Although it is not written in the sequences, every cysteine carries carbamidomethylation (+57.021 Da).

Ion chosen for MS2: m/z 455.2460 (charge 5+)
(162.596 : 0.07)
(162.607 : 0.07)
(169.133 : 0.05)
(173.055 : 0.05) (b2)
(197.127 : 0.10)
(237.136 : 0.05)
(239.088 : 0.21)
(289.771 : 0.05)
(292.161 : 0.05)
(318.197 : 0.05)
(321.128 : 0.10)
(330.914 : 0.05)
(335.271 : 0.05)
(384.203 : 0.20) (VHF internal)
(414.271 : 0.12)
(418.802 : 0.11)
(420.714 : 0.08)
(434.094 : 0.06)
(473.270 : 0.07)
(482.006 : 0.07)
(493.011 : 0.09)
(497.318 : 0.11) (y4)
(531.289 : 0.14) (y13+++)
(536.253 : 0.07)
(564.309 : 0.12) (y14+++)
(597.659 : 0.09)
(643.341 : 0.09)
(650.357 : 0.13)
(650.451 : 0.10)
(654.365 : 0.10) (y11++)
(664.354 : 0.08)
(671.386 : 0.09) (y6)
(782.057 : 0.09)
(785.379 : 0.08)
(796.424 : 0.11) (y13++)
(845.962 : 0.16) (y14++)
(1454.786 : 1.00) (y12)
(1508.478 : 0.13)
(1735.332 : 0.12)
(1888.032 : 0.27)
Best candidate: GDVNPVVHFFRSFVSSPRPK
ID confidence: 0.90
Mods: none
Formula: C105H158N30O27
Precursor mass error: +1.0 ppm
Matched intensity: 43%
Bonds covered: 7 of 19
Source protein: Myelin basic protein (mbpa, A0A6P6RKG4)
Order taken from the database: G1-D2, V3-V6, F10-V14, P17-K20

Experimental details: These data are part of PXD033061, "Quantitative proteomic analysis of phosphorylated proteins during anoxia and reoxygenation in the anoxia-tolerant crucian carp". Sample source (organism): Carassius carassius. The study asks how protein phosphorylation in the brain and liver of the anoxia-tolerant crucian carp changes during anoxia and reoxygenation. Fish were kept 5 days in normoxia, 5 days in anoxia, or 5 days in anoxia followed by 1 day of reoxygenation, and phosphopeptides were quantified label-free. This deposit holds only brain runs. Proteins were subjected to digestion with trypsin. Instrument used: Q Exactive.